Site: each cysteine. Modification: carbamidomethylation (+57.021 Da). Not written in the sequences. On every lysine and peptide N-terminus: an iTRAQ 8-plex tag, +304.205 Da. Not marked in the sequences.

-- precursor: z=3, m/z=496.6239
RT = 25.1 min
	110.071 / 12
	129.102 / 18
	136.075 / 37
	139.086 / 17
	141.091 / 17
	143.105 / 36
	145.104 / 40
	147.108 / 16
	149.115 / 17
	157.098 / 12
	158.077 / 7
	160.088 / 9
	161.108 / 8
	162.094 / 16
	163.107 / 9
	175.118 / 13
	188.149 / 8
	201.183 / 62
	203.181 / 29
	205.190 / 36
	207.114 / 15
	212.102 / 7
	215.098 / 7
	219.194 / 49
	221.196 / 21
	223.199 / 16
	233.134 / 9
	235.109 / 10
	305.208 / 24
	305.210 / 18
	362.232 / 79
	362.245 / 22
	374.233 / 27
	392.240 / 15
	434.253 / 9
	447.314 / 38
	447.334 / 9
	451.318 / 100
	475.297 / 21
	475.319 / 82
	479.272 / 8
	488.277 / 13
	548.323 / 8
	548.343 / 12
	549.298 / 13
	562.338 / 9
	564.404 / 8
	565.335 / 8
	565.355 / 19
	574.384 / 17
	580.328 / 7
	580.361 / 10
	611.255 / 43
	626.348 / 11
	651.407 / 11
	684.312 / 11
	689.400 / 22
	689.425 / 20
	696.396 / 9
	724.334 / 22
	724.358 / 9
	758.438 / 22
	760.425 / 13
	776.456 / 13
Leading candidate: GLVDSFNK (almost certain)
Formula: C53[13C]14H110N16[15N]2O19 | Bonds covered: 7 of 7 | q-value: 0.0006 | Organism: Felis catus | Measured neutral mass: 1486.850 Da | Stretches of unproven order: none
Matched peaks: 305.210 -> cleaved tag; 362.232 -> b1; 451.318 -> y1; 475.319 -> b2; 548.343 -> y2-NH3; 565.355 -> y2; 574.384 -> b3; 689.425 -> b4; 758.438 -> b5-H2O; 776.456 -> b5

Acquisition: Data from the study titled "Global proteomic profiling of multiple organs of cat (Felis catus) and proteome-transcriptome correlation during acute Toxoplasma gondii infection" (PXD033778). The sample analysed here came from Felis catus. Conditions of this sample: time: 7 days post-infection. The enzyme used for digestion was trypsin. Acquisition instrument: TripleTOF 5600.